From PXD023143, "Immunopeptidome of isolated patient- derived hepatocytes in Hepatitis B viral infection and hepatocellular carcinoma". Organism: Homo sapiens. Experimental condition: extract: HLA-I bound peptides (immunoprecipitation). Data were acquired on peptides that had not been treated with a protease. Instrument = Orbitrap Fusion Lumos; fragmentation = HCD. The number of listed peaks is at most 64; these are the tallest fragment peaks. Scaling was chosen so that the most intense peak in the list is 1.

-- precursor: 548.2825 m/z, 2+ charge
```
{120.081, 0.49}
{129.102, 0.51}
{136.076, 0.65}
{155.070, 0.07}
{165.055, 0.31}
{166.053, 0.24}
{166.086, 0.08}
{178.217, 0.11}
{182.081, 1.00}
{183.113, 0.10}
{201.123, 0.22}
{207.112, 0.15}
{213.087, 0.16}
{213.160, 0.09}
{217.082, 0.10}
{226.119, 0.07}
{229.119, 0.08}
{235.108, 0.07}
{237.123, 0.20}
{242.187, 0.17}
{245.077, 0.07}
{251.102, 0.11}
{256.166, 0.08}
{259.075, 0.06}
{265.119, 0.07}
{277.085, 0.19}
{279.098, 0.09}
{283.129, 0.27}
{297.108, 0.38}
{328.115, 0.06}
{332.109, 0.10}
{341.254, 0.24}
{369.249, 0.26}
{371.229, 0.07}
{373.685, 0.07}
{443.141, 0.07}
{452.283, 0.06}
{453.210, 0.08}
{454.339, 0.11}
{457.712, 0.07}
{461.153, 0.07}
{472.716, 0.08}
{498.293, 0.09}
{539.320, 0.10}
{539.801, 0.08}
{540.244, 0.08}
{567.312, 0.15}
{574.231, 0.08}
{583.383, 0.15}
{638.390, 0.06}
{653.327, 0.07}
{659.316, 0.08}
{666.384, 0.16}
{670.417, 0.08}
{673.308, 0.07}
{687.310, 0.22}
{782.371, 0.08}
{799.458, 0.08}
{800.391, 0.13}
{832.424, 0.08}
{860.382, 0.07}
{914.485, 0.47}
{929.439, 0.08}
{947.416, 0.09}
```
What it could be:
1. IKVIESEDY, firm
Modifications: none
Molecular formula: C49H78N10O18
Precursor error: +0.8 ppm
Backbone bonds with an ion: 7 of 8
Species: Homo sapiens
Order taken from the database: I1-K2
Peak assignments: 182.08 is y1+, 297.11 is y2+, 242.19 is b2+, 341.25 is b3+, 454.34 is b4+, 583.38 is b5+, 670.42 is b6+, 799.46 is b7+, 914.49 is b8+, 279.10 is y2-H2O+, 332.11 is int. SED, 461.15 is int. ESED, 136.08 is Imm-Y